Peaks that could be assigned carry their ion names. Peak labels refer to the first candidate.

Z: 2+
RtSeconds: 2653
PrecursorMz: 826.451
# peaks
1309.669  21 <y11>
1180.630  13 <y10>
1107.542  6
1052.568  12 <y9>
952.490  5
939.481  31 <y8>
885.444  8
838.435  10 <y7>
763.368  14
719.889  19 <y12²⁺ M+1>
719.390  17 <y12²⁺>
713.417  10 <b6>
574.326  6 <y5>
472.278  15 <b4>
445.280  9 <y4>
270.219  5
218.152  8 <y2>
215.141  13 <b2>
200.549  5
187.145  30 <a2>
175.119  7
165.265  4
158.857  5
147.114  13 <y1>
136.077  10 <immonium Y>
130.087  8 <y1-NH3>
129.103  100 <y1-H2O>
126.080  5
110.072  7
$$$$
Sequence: TLKEQITTYENLAK
Confidence in the match: high
Elemental formula: C73H122N18O25; Calculated monoisotopic mass: 1650.8829 Da; Matched intensity: 83%; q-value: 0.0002; Order not fixed by the main ion series: T1-L2, T8-Y9, N11-L12

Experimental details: The sample was taken from Saccharomyces cerevisiae. Recorded for this sample: material: mitochondria; genotype: wild type; method: Orbitrap Exploris 480, DDA positive mode. enzyme=trypsin. Peptides were fragmented with HCD.